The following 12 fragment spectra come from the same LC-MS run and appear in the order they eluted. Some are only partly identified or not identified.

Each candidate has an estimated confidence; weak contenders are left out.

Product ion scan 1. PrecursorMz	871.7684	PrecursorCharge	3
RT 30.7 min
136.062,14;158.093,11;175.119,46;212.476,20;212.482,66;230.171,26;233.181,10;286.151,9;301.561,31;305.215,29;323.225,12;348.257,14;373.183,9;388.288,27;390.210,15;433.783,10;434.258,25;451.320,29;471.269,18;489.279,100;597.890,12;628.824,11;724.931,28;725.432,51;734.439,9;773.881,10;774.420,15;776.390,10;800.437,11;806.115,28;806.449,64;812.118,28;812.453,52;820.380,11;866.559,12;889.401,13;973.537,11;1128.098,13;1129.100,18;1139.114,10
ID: [TMTpro]-EK[TMTpro]PAGS[Phospho]PIRS[Phospho]SEDVSQR selected as M+2
Conf.: 80%
Alternatives: [TMTpro]-EK[TMTpro]PAGS[Phospho]PIRSS[Phospho]EDVSQR selected as M+2 10%
Same sequence; the site is what is uncertain.
Protein match: MAP kinase-activating death domain protein (Madd, Q80U28)
Matched peaks for the leading candidate:
| m/z | ion |
|---|---|
| 158.09 | y1-NH3 |
| 175.12 | y1 |
| 286.15 | y2-NH3 |
| 305.22 | cleaved tag |
| 373.18 | y3-NH3 |
| 390.21 | y3 |
| 433.78 | b2++ |
| 434.26 | b1 |
| 471.27 | y4-H2O |
| 489.28 | y4 |
| 820.38 | y7 |
| 866.56 | b2 |
| 889.40 | y8-H3PO4 |

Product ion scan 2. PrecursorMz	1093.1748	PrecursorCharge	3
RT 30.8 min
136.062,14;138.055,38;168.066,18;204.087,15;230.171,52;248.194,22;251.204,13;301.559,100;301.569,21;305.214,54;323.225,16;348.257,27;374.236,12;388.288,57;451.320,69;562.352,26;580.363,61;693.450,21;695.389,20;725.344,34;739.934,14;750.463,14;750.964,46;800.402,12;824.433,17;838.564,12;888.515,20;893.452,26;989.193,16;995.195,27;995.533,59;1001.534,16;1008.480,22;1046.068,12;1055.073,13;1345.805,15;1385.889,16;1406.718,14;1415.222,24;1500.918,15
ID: [TMTpro]-TK[TMTpro]K[TMTpro]DDS[Phospho]HS[Phospho]AEDS[Phospho]EDEK[TMTpro]
Conf.: 90%
Alternatives: -
Protein match: Nuclear ubiquitous casein and cyclin-dependent kinase substrate 1 (Nucks1, Q80XU3)
Matched peaks:
| m/z | ion |
|---|---|
| 305.21 | cleaved tag |
| 451.32 | y1 |
| 562.35 | y2-H2O |
| 580.36 | y2 |
| 693.45 | b4++ |
| 695.39 | y3 |
| 750.96 | b5++ |
| 824.43 | y4 |
| 838.56 | b2 |
| 893.45 | y5-H3PO4 |
| 1008.48 | y6-H3PO4 |
| 1385.89 | b4 |
| 1500.92 | b5 |

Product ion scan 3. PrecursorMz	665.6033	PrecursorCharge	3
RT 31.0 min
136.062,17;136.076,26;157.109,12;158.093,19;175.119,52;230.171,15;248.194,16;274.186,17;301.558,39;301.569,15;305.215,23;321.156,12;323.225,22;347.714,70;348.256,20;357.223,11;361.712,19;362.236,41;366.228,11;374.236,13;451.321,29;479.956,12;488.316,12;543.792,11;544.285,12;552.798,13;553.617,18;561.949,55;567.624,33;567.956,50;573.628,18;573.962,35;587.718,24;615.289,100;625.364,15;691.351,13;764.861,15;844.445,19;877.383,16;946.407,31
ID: [TMTpro]-S[Phospho]RS[Phospho]RS[Phospho]FDYNYR
Conf.: 85%
Alternatives: -
Protein match: Serine/arginine-rich splicing factor 10 (Srsf10, Q9R0U0)
Matched peaks:
| m/z | ion |
|---|---|
| 136.08 | Imm-Y |
| 157.11 | y1-H2O |
| 158.09 | y1-NH3 |
| 175.12 | y1 |
| 305.22 | cleaved tag |
| 321.16 | y2-NH3 |
| 615.29 | y4 |
| 877.38 | y6 |
| 946.41 | y7-H3PO4 |

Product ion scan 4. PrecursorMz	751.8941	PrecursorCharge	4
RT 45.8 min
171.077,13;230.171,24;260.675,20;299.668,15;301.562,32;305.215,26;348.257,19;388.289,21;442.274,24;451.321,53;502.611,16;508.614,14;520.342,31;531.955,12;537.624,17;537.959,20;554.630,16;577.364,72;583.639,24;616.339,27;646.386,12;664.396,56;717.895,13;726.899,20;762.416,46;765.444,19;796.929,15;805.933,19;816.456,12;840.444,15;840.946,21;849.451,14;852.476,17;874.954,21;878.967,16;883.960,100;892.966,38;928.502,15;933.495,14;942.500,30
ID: [TMTpro]-HSSPVGRPSVGSASSSVVASTSGS[Phospho]K[TMTpro] selected as M+1
Conf.: 98%
Alternatives: -
Matched peaks:
| m/z | ion |
|---|---|
| 260.68 | y2-H3PO4++ |
| 299.67 | b3-H2O++ |
| 305.22 | cleaved tag |
| 442.27 | b1 |
| 451.32 | y1 |
| 508.61 | b13+++ |
| 520.34 | y2-H3PO4 |
| 537.62 | b14+++ |
| 537.96 | b14+++ iso1 |
| 577.36 | y3-H3PO4 |
| 616.34 | b3 |
| 664.40 | y4-H3PO4 |
| 717.90 | b12-H2O++ |
| 726.90 | b12++ |
| 762.42 | b13++ |
| 765.44 | y5-H3PO4 |
| 796.93 | b14-H2O++ |
| 805.93 | b14++ |
| 840.44 | b15-H2O++ |
| 840.95 | b15-H2O++ iso1 |
| 849.45 | b15++ |
| 852.48 | y6-H3PO4 |
| 883.96 | b16-H2O++ |
| 892.97 | b16++ |
| 933.50 | b17-H2O++ |
| 942.50 | b17++ |

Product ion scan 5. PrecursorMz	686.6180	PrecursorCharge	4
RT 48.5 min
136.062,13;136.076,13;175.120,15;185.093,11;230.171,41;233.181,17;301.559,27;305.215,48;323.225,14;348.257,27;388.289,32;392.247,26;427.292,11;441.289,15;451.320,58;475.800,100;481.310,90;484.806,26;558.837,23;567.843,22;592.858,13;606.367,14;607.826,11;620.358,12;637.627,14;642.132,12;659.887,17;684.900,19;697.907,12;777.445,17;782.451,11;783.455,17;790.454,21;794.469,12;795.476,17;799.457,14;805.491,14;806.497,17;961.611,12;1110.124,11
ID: [TMTpro]-SGK[TMTpro]S[Phospho]PSPSPTS[Phospho]PGSLRK[TMTpro] selected as M+1
Conf.: 30%
Alternatives: [TMTpro]-SGK[TMTpro]SPS[Phospho]PSPTS[Phospho]PGSLRK[TMTpro] selected as M+1 30%; [TMTpro]-SGK[TMTpro]S[Phospho]PS[Phospho]PSPTSPGSLRK[TMTpro] selected as M+1 5%
Same sequence; the site is what is uncertain.
Matched peaks for the leading candidate:
| m/z | ion |
|---|---|
| 305.22 | cleaved tag |
| 392.25 | b1 |
| 441.29 | b3++ |
| 451.32 | y1 |
| 475.80 | b4-H3PO4++ |
| 481.31 | y6++ |
| 567.84 | b6-H3PO4++ |
| 607.83 | b6-H2O++ |
| 659.89 | b8-H3PO4++ |
| 961.61 | y6 |

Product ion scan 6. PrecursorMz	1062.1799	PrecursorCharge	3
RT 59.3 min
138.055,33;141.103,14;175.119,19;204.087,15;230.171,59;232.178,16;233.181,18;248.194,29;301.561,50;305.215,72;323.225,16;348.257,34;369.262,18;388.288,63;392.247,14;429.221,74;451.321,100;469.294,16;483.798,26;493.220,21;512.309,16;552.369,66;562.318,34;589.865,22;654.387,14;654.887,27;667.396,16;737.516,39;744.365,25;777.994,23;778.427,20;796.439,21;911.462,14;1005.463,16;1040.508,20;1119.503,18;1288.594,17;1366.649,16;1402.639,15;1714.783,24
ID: [TMTpro]-K[TMTpro]MS[Phospho]LQEPSQGGPASSSNSLDM[Oxidation]NGR selected as M+2
Conf.: 50%
Alternatives: -
Matched peaks:
| m/z | ion |
|---|---|
| 175.12 | y1 |
| 305.22 | cleaved tag |
| 369.26 | b1++ |
| 429.22 | y4-CH4SO |
| 469.29 | b3-H3PO4++ |
| 493.22 | y4 |
| 589.87 | b5-H3PO4++ |
| 654.39 | b6-H3PO4++ |
| 654.89 | b6-H3PO4++ iso1 |
| 737.52 | b1 |
| 744.37 | y7-CH4SO |
| 1119.50 | y11-CH4SO |

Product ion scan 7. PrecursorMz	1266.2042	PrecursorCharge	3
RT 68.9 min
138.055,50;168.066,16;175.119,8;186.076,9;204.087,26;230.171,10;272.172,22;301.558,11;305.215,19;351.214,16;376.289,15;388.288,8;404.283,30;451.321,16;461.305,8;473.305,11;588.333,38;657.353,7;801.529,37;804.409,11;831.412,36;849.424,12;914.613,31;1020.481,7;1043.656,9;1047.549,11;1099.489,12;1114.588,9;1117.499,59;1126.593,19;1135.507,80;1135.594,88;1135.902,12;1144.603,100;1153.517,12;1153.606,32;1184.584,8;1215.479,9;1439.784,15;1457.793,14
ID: [TMTpro]-VS[Phospho]DSESEDPPRPQAS[Phospho]DS[Phospho]ES[Phospho]EELPK[TMTpro]PR
Conf.: 35%
Alternatives: [TMTpro]-VS[Phospho]DSES[Phospho]EDPPRPQAS[Phospho]DSES[Phospho]EELPK[TMTpro]PR 20%; [TMTpro]-VS[Phospho]DSES[Phospho]EDPPRPQAS[Phospho]DS[Phospho]ESEELPK[TMTpro]PR 20%
Same sequence; the site is what is uncertain.
Matched peaks for the leading candidate:
| m/z | ion |
|---|---|
| 175.12 | y1 |
| 272.17 | y2 |
| 305.22 | cleaved tag |
| 351.21 | int PPR |
| 376.29 | a1 |
| 404.28 | b1 |
| 473.31 | b2-H3PO4 |
| 588.33 | b3-H3PO4 |
| 801.53 | y4 |
| 804.41 | b5-H3PO4 |
| 914.61 | y5 |
| 1020.48 | b7-H3PO4 |
| 1043.66 | y6 |
| 1135.51 | b8-H3PO4 |
| 1215.48 | b8-H2O |

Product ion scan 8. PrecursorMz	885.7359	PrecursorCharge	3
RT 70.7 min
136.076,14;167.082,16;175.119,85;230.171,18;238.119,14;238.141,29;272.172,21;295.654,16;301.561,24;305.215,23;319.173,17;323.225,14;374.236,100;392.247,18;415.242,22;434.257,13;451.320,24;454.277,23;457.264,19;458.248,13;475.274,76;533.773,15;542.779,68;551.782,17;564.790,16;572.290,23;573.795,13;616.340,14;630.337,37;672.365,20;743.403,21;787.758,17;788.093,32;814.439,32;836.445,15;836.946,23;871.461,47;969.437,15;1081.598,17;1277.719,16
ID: [TMTpro]-S[Phospho]PSGGAAGPLLT[Phospho]PS[Phospho]QSLDGSRR
Conf.: 30%
Alternatives: [TMTpro]-S[Phospho]PSGGAAGPLLT[Phospho]PSQS[Phospho]LDGSRR 25%; [TMTpro]-SPS[Phospho]GGAAGPLLT[Phospho]PS[Phospho]QSLDGSRR 15%; [TMTpro]-SPS[Phospho]GGAAGPLLT[Phospho]PSQS[Phospho]LDGSRR 15%
Same sequence; the site is what is uncertain.
Protein match: BTB/POZ domain-containing protein KCTD12 (Kctd12, Q6WVG3)
Matched peaks for the leading candidate:
| m/z | ion |
|---|---|
| 175.12 | y1 |
| 238.14 | y4++ |
| 295.65 | y5++ |
| 305.22 | cleaved tag |
| 457.26 | y4-H2O |
| 458.25 | y4-NH3 |
| 475.27 | y4 |
| 542.78 | y10-H3PO4++ |
| 572.29 | y5-H2O |
| 672.37 | b5-H3PO4 |
| 743.40 | b6-H3PO4 |
| 814.44 | b7-H3PO4 |
| 871.46 | b8-H3PO4 |
| 969.44 | b8 |
| 1081.60 | b10-H3PO4 |

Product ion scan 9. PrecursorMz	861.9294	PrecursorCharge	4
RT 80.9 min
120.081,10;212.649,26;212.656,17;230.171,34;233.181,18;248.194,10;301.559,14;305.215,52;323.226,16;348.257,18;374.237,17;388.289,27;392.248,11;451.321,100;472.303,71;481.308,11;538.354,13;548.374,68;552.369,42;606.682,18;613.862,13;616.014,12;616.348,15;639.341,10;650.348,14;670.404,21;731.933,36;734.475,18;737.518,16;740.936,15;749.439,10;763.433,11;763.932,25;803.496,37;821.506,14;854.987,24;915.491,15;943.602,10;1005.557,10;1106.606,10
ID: [TMTpro]-K[TMTpro]HS[Phospho]PGEITGPGGHFMTSDSS[Phospho]LTK[TMTpro] selected as M+1
Conf.: 60%
Alternatives: [TMTpro]-K[TMTpro]HS[Phospho]PGEITGPGGHFMTSDS[Phospho]SLTK[TMTpro] selected as M+1 10%
Same sequence; the site is what is uncertain.
Matched peaks for the leading candidate:
| m/z | ion |
|---|---|
| 120.08 | Imm-F |
| 305.22 | cleaved tag |
| 451.32 | y1 |
| 472.30 | b3-H3PO4++ |
| 552.37 | y2 |
| 613.86 | b6-H3PO4++ |
| 670.40 | b7-H3PO4++ |
| 734.48 | y4-H3PO4 |
| 737.52 | b1 |
| 749.44 | b9-H3PO4++ |
| 821.51 | y5-H3PO4 |
| 854.99 | b12-H3PO4++ |
| 943.60 | b3-H3PO4 |

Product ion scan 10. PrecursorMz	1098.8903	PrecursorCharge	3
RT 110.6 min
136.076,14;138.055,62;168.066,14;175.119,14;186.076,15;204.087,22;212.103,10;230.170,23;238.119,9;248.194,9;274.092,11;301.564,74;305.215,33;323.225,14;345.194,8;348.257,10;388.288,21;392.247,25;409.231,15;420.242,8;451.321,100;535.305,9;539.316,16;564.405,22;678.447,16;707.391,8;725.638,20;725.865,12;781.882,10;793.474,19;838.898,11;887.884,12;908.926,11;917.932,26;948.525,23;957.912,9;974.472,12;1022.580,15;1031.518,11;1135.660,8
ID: [TMTpro]-SFPSRS[Phospho]PSQGDEDSALILTQDNLK[TMTpro] selected as M+1
Conf.: 75%
Alternatives: [TMTpro]-SFPS[Phospho]RSPSQGDEDSALILTQDNLK[TMTpro] selected as M+1 15%; [TMTpro]-SFPSRSPS[Phospho]QGDEDSALILTQDNLK[TMTpro] selected as M+1 5%
Same sequence; the site is what is uncertain.
Protein match: Phosphatidylinositol-3-phosphate phosphatase MTMR7 (Mtmr7, Q9Z2C9)
Matched peaks for the leading candidate:
| m/z | ion |
|---|---|
| 305.22 | cleaved tag |
| 392.25 | b1 |
| 451.32 | y1 |
| 539.32 | b2 |
| 564.41 | y2 |
| 678.45 | y3 |
| 793.47 | y4 |
| 838.90 | b13-H3PO4++ |
| 887.88 | b13++ |
| 917.93 | b15-H3PO4++ |
| 948.53 | b6-H3PO4 |
| 957.91 | b15-H2O++ |
| 974.47 | b16-H3PO4++ |
| 1022.58 | y6 |
| 1135.66 | y7 |

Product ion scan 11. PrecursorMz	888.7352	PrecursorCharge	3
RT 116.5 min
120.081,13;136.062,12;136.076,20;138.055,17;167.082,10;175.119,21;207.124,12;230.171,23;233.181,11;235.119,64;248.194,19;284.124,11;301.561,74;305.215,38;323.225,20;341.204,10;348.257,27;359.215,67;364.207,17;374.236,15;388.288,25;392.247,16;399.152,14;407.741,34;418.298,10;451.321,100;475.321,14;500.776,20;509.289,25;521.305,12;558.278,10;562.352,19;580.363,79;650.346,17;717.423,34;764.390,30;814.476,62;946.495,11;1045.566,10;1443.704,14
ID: [TMTpro]-S[Phospho]FENIS[Phospho]VDS[Phospho]VDLPHEK[TMTpro]
Conf.: 55%
Alternatives: -
Matched peaks:
| m/z | ion |
|---|---|
| 120.08 | Imm-F |
| 207.12 | int PH-CO |
| 235.12 | int PH |
| 305.22 | cleaved tag |
| 359.22 | y3++ |
| 407.74 | y4++ |
| 451.32 | y1 |
| 521.31 | b2-H3PO4 |
| 562.35 | y2-H2O |
| 580.36 | y2 |
| 650.35 | b3-H3PO4 |
| 717.42 | y3 |
| 764.39 | b4-H3PO4 |
| 814.48 | y4 |

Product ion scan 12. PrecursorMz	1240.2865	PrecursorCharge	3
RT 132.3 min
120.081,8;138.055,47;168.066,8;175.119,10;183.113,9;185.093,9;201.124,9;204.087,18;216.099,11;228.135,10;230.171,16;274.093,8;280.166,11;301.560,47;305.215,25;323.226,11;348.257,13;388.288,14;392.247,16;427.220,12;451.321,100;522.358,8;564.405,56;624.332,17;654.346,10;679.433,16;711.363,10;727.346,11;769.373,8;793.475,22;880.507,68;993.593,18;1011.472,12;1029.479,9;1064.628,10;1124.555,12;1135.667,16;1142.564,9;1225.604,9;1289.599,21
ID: [TMTpro]-SYS[Phospho]SSSGSLM[Oxidation]PSLENLDLSQVAAISNDLK[TMTpro] selected as M+1
Conf.: 45%
Alternatives: [TMTpro]-SYSS[Phospho]SSGSLM[Oxidation]PSLENLDLSQVAAISNDLK[TMTpro] selected as M+1 15%; [TMTpro]-SYSSSS[Phospho]GSLM[Oxidation]PSLENLDLSQVAAISNDLK[TMTpro] selected as M+1 10%; [TMTpro]-SYSSS[Phospho]SGSLM[Oxidation]PSLENLDLSQVAAISNDLK[TMTpro] selected as M+1 10%
Same sequence; the site is what is uncertain.
Matched peaks for the leading candidate:
| m/z | ion |
|---|---|
| 183.11 | int SL-H2O |
| 185.09 | int PS |
| 201.12 | int SL |
| 216.10 | int SQ |
| 228.14 | int NL |
| 305.22 | cleaved tag |
| 392.25 | b1 |
| 427.22 | int PSLE |
| 451.32 | y1 |
| 564.41 | y2 |
| 624.33 | b3-H3PO4 |
| 654.35 | int PSLENL |
| 679.43 | y3 |
| 711.36 | b4-H3PO4 |
| 793.48 | y4 |
| 880.51 | y5 |
| 993.59 | y6 |
| 1029.48 | b8-H3PO4 |
| 1064.63 | y7 |
| 1135.67 | y8 |
| 1142.56 | b9-H3PO4 |
| 1289.60 | b10-H3PO4 |

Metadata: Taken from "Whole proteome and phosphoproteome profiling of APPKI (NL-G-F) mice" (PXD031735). Material from Mus musculus was analysed. Recorded for this sample: material: brain. Proteins were subjected to digestion with trypsin. Spectra were recorded on Q Exactive HF using HCD fragmentation.